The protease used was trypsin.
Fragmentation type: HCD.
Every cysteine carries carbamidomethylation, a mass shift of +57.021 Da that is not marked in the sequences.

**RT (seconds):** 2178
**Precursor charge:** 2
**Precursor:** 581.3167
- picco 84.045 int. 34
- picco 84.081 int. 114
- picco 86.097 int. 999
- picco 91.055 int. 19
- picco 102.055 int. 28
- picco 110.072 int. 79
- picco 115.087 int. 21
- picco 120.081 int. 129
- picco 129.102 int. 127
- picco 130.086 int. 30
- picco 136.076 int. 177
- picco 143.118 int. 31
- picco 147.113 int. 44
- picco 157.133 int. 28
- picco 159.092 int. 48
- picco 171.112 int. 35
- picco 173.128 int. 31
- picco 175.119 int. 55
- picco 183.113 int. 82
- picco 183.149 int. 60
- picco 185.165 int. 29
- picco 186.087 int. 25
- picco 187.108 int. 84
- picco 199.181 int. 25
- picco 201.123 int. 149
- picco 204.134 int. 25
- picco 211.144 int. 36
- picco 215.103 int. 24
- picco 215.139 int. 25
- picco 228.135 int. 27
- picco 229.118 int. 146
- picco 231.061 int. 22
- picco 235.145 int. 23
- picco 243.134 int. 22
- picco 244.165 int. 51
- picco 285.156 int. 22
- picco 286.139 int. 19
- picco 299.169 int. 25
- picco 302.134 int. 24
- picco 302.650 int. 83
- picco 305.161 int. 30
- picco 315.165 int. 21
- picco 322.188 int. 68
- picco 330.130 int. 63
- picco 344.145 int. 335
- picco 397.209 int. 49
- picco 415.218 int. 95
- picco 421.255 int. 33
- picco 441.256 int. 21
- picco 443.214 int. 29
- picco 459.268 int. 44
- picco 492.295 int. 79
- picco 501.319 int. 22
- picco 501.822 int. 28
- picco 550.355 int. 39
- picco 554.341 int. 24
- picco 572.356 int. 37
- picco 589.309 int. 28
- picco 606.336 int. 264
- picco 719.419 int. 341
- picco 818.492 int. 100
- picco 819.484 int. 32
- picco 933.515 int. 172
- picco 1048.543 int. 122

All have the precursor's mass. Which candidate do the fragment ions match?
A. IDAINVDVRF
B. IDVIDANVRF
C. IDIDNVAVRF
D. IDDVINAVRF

Option D, IDDVINAVRF. In terms of matched b and y ions, the counts are 5 for A, 6 for B, 6 for C and 11 for D.

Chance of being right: 99%
Fragment assignments: {"immonium L/I": 86.097, "immonium F": 120.081, "int. AV-CO": 143.118, "int. AV": 171.112, "int. NA": 186.087, "int. DV-CO": 187.108, "a2": 201.123, "int. DV": 215.103, "int. IN": 228.135, "b2": 229.118, "int. DD": 231.061, "int. NAV": 285.156, "int. INA": 299.169, "y2-NH3": 305.161, "y2": 322.188, "int. DDV": 330.130, "b3": 344.145, "a4": 415.218, "y3": 421.255, "int. NAVR": 441.256, "b4": 443.214, "y4": 492.295, "y5-NH3": 589.309, "y5": 606.336, "y6": 719.419, "y7": 818.492, "y8": 933.515, "y9": 1048.543}